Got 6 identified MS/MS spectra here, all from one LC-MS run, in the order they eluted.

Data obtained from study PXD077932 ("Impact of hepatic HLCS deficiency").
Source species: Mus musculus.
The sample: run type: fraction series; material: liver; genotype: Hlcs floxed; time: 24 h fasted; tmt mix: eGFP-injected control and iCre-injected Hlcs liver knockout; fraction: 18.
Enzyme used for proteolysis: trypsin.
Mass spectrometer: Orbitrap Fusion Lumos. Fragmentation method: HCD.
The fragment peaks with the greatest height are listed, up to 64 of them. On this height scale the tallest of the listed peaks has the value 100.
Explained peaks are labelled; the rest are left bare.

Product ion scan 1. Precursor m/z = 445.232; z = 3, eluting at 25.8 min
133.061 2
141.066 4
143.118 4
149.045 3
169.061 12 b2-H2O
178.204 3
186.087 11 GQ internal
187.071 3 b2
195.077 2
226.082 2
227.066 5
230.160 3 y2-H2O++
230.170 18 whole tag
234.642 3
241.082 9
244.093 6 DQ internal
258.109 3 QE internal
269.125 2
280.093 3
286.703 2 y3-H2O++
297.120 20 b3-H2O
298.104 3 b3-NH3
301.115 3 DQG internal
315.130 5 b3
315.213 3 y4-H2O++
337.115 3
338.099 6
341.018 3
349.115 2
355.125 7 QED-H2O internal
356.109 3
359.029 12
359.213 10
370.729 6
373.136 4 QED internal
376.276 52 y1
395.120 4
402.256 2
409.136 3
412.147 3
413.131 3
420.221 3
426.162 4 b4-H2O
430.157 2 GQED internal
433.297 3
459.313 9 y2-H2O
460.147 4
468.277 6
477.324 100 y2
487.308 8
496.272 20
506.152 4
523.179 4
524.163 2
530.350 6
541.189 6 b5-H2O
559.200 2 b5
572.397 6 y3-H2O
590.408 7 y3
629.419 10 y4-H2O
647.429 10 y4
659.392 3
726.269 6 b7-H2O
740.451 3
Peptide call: EGQEDQGLTK[TMT6plex], almost certain, 99%
Bond coverage: 7 of 9
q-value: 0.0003
Measured neutral mass: 1332.674 Da

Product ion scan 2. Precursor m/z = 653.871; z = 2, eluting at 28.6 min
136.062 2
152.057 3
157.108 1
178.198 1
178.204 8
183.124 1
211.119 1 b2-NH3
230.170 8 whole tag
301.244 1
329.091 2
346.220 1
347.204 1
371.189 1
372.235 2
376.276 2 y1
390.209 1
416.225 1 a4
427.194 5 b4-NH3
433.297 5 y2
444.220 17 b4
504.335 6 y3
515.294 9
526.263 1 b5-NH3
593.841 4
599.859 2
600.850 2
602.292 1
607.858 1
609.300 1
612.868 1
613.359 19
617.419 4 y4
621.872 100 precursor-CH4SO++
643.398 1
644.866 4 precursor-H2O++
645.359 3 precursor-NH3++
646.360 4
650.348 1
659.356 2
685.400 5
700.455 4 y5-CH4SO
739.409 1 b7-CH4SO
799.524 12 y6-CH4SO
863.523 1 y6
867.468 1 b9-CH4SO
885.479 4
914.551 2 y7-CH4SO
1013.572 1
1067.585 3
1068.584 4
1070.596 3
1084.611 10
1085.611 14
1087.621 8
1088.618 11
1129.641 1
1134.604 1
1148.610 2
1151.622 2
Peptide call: RATDVM[Oxidation]IAGK[TMT6plex], almost certain, 99%
Bond coverage: 5 of 9
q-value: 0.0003
Measured neutral mass: 1305.727 Da

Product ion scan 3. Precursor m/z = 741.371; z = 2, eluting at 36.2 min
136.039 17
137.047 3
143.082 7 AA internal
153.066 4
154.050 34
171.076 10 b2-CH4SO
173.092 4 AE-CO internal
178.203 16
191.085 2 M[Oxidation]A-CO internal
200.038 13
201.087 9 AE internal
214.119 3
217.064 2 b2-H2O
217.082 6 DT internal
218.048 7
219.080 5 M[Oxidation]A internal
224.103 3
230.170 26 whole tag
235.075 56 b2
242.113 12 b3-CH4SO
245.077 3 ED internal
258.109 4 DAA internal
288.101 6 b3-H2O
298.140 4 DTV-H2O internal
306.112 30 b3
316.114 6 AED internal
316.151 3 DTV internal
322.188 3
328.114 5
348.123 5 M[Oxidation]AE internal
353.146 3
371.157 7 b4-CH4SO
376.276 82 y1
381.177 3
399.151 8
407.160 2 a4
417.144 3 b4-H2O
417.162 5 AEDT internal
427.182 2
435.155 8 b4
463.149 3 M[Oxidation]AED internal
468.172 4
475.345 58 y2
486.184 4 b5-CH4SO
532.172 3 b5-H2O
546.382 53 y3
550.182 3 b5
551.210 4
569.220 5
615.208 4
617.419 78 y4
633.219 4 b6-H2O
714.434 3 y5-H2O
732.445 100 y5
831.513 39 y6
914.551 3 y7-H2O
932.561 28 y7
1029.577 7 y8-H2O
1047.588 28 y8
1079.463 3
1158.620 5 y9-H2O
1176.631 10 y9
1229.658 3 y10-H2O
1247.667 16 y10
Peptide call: SM[Oxidation]AEDTVDAAVK[TMT6plex], almost certain, 99%
Bond coverage: 10 of 11
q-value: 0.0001
Measured neutral mass: 1480.727 Da

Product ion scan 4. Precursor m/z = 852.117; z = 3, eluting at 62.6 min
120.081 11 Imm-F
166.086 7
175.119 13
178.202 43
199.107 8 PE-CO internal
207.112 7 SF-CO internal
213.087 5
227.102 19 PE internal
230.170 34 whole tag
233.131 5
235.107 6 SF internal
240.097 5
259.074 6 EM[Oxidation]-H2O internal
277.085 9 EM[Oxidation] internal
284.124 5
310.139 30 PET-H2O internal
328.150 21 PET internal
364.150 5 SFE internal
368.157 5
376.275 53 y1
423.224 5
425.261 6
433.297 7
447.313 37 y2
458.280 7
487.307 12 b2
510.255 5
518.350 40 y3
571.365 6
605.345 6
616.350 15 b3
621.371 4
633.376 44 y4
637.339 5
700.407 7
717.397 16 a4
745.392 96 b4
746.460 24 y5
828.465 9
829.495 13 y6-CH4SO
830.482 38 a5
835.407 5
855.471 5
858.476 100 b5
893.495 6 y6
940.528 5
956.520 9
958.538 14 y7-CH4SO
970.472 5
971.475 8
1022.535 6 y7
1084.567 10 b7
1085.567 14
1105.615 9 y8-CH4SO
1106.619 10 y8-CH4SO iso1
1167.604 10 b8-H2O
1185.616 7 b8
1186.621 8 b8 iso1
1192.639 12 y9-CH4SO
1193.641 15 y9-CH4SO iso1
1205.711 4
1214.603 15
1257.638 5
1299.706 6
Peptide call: K[TMT6plex]EEEIPETISFEM[Oxidation]LDAAK[TMT6plex], almost certain, 98%
Bond coverage: 13 of 17
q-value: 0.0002
Measured neutral mass: 2553.329 Da

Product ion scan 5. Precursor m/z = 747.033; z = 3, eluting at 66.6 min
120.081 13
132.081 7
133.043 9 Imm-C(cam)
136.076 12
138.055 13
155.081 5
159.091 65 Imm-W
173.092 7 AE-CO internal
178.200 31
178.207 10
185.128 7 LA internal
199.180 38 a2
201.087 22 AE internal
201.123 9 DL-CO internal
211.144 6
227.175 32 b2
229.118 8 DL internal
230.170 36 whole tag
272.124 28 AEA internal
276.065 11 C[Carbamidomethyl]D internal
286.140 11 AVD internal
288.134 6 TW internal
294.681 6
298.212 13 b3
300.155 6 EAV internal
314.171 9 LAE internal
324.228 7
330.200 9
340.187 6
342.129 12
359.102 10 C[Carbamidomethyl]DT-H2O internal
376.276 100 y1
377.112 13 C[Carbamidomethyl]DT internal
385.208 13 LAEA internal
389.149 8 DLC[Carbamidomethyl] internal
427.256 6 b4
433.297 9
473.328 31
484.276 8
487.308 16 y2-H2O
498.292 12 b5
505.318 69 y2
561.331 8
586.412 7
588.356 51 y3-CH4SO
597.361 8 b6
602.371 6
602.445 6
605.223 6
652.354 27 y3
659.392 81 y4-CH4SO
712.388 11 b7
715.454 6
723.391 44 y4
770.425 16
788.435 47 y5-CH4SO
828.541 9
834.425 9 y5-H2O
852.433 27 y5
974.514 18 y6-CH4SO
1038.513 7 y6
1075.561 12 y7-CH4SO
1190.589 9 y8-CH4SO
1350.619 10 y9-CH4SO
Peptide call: LLAEAVDLC[Carbamidomethyl]DTWEAM[Oxidation]EK[TMT6plex], almost certain, 99%
Bond coverage: 12 of 16
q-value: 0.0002
Measured neutral mass: 2238.077 Da

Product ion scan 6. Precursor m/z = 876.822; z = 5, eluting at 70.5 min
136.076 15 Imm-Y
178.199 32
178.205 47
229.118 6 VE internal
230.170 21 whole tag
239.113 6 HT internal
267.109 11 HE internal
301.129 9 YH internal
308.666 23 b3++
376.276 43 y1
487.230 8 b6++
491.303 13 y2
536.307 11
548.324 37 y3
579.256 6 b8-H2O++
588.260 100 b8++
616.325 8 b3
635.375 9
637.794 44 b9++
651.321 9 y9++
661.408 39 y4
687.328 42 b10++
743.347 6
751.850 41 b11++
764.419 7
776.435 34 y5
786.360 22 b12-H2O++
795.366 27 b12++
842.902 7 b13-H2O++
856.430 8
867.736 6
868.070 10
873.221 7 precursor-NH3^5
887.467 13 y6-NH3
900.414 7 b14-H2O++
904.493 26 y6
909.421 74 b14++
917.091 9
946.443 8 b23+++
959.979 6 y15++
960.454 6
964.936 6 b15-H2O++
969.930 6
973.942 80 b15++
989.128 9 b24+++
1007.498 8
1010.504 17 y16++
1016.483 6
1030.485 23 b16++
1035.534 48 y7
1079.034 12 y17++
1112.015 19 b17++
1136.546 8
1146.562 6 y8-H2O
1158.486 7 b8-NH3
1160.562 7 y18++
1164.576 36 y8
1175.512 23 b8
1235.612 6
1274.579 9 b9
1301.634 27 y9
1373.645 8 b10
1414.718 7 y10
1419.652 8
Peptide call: [TMT6plex]-RDDNNESDVVESLDEIYHTGTFAQIHEMQDLGDK[TMT6plex] via the M+1 peak, almost certain, 99%
Bond coverage: 24 of 33
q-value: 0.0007
Measured neutral mass: 4379.074 Da (M+1 peak)